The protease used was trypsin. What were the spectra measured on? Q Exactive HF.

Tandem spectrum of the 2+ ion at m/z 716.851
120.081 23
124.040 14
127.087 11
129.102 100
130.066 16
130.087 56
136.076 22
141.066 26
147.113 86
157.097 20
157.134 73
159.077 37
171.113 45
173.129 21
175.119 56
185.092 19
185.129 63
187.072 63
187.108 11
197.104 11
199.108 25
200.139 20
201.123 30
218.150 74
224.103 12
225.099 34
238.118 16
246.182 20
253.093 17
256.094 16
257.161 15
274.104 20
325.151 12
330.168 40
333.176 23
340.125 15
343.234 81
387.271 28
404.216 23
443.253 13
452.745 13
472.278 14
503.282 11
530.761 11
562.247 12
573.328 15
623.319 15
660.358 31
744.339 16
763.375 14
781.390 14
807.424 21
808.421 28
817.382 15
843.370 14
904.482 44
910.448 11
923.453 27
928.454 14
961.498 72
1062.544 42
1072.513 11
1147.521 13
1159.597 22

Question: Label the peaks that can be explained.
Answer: 147.113 y1 +K, 246.182 y2 +V, 343.234 y3 +P, 472.278 y4 +E, 573.328 y5 +T, 660.358 y6 +S, 807.424 y7 +F, 404.216 y7++, 904.482 y8 +P, 452.745 y8++, 961.498 y9 +G, 1062.544 y10 +T, 1159.597 y11 +P, 187.072 b2 +GE, 274.104 b3 +S, 129.102 y1-H2O, 130.087 y1-NH3, 256.094 b3-H2O, 159.077 a2, 562.247 internal-PFSTE, 120.081 imm. F

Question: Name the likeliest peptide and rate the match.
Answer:
1. GESPTGPFSTEPVK | 99%
Likely interfering peptide: ALVSHDGTFVADAK [z=2] - 185.129 b2, 218.150 y2, 333.176 y3, 503.282 y5, 623.319 b6, 781.390 b8, 808.421 y8, 923.453 y9, 928.454 b9